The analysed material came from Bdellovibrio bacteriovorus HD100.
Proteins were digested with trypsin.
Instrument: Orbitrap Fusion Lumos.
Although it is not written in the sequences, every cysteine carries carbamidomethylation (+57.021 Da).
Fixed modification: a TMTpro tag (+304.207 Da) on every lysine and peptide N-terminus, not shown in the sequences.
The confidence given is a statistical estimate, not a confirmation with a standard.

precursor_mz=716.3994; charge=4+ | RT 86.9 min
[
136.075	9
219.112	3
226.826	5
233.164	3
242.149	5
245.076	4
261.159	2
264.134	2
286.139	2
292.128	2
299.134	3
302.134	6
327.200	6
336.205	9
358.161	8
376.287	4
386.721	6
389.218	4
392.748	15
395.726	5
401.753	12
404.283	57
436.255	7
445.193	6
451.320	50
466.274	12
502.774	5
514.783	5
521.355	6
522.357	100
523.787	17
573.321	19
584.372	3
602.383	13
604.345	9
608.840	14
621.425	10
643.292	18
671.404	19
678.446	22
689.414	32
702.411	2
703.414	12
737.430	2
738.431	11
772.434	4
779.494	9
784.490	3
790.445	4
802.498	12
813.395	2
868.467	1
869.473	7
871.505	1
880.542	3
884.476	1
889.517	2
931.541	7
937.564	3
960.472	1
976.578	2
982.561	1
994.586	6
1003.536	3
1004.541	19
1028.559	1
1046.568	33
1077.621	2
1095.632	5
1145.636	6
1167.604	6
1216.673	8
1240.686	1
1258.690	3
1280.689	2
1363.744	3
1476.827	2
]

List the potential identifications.
VPTSLEDVAFLQYTGGTTGVAK, probability 99%

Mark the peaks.
136.075 = imm Y; 219.112 = internal AF; 233.164 = internal FL-28; 242.149 = internal LQ; 245.076 = internal ED; 261.159 = internal FL; 264.134 = internal QY-28; 286.139 = internal PTS; 292.128 = internal QY; 358.161 = internal LED; 376.287 = a1; 389.218 = internal FLQ; 404.283 = b1; 445.193 = internal SLED; 451.320 = y1; 522.357 = y2; 584.372 = b3-18; 602.383 = b3; 621.425 = y3; 643.292 = internal PTSLED; 671.404 = b4-18; 678.446 = y4; 689.414 = b4; 779.494 = y5; 784.490 = b5-18; 802.498 = b5; 880.542 = y6; 931.541 = b6; 937.564 = y7; 976.578 = y8-18; 994.586 = y8; 1028.559 = b7-18; 1046.568 = b7; 1077.621 = y9-18; 1095.632 = y9; 1145.636 = b8; 1216.673 = b9; 1240.686 = y10-18; 1258.690 = y10; 1363.744 = b10; 1476.827 = b11